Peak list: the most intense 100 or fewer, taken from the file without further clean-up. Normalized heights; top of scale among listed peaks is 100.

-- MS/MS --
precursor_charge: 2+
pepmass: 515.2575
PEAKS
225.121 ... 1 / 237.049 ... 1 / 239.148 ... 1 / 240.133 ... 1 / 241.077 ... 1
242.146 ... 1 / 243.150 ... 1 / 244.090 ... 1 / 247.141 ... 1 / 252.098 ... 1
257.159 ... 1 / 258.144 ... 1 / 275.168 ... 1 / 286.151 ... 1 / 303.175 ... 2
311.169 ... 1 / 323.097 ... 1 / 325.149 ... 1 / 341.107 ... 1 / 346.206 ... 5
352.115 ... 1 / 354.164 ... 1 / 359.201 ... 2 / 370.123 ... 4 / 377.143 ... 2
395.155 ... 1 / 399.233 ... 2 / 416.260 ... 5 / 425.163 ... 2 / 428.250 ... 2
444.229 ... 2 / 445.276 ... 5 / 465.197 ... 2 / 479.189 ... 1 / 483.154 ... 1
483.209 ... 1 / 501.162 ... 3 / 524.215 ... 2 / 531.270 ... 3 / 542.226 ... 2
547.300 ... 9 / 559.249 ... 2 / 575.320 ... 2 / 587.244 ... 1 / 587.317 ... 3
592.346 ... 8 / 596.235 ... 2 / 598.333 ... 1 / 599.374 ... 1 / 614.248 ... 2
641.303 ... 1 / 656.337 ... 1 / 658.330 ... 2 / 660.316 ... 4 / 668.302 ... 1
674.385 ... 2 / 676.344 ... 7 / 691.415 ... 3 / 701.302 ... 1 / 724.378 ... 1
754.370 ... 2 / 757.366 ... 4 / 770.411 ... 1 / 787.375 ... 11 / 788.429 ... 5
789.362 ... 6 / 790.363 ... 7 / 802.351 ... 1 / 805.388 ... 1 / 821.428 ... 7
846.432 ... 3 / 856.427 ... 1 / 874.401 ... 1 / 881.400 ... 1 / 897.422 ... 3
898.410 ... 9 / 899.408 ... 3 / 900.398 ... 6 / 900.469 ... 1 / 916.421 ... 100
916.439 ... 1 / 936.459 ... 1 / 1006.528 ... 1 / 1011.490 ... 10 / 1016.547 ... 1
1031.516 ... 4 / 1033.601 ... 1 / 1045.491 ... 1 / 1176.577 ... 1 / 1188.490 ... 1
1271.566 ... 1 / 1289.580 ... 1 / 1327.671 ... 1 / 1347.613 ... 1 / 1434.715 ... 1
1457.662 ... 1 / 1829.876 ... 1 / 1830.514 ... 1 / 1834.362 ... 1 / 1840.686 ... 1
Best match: LQ[-17.0265]EEMLQR
Assignment confidence: 65%
Close rivals: something else (35%)
Measured neutral mass: 1028.500 Da
Ions assigned:
* 225.121 = b2
* 286.151 = y2-NH3
* 303.175 = y2
* 352.115 = internal Q[-17.0265]EE-H2O
* 354.164 = b3
* 370.123 = internal Q[-17.0265]EE
* 399.233 = y3-NH3
* 416.260 = y3
* 465.197 = b4-H2O
* 483.209 = b4
* 501.162 = internal Q[-17.0265]EEM
* 547.300 = y4
* 596.235 = b5-H2O
* 614.248 = b5
* 658.330 = y5-H2O
* 676.344 = y5
* 787.375 = y6-H2O
* 805.388 = y6
* 898.410 = y7-H2O
* 899.408 = y7-H2O isotope
* 916.421 = y7

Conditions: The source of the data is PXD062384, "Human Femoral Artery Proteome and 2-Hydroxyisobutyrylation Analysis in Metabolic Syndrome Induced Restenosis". Organism of origin: Homo sapiens. Enzyme: trypsin. For these measurements the instrument was timsTOF Pro. Peaks come from MaxQuant's processed lists, in which most multiply charged fragments are given as 1+.